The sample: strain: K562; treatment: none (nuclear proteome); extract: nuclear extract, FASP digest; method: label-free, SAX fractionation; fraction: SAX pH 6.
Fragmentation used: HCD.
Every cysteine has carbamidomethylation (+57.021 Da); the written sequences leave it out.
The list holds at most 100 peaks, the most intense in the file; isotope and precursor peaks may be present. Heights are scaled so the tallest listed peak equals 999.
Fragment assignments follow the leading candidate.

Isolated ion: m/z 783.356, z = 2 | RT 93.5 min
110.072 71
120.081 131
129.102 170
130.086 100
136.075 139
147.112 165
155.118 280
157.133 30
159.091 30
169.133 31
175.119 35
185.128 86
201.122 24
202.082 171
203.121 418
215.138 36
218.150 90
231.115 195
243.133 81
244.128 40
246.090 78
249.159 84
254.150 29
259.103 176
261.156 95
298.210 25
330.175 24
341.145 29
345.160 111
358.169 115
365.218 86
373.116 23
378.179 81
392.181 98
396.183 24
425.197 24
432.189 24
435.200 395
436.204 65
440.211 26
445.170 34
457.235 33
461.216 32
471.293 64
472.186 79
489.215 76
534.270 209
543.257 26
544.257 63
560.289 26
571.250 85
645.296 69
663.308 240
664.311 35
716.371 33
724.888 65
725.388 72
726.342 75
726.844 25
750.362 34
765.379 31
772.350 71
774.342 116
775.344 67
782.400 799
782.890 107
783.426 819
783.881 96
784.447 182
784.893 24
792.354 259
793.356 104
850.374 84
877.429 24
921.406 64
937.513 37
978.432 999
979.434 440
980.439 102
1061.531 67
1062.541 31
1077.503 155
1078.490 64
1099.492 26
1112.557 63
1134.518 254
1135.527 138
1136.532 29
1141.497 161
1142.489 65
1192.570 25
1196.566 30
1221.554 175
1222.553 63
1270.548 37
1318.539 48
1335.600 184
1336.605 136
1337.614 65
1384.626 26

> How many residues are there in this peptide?
14 residues in total.

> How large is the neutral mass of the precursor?
Computed: 1564.697 Da. Method: (m/z − 1.00728) × 2.

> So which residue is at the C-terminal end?
Lysine [K].

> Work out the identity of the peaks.
147.112 = y1, 218.150 = y2, 378.179 = y3, 435.200 = y4, 534.270 = y5, 663.308 = y6, 792.354 = y7, 978.432 = y8, 1077.503 = y9, 1134.518 = y10, 1221.554 = y11, 1335.600 = y12, 231.115 = b2, 345.160 = b3, 432.189 = b4, 489.215 = b5, 129.102 = y1-H2O, 130.086 = y1-NH3, 201.122 = y2-NH3, 645.296 = y6-H2O, 472.186 = b5-NH3, 571.250 = b6-NH3, 203.121 = a2, 461.216 = a5, 774.342 = prec-H2O++, 202.082 = internal-NS, 244.128 = internal-SGV, 246.090 = internal-MN, 259.103 = internal-NSG, 358.169 = internal-NSGV, 445.170 = internal-WEE, 159.091 = imm(W), 436.204 = y4 13C, 664.311 = y6 13C, 793.356 = y7 13C, 979.434 = y8 13C, 980.439 = y8 13C2, 1135.527 = y10 13C, 1136.532 = y10 13C2, 1222.553 = y11 13C, 1336.605 = y12 13C, 1337.614 = y12 13C2

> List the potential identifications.
VMNSGVWEEVGCAK - 0.99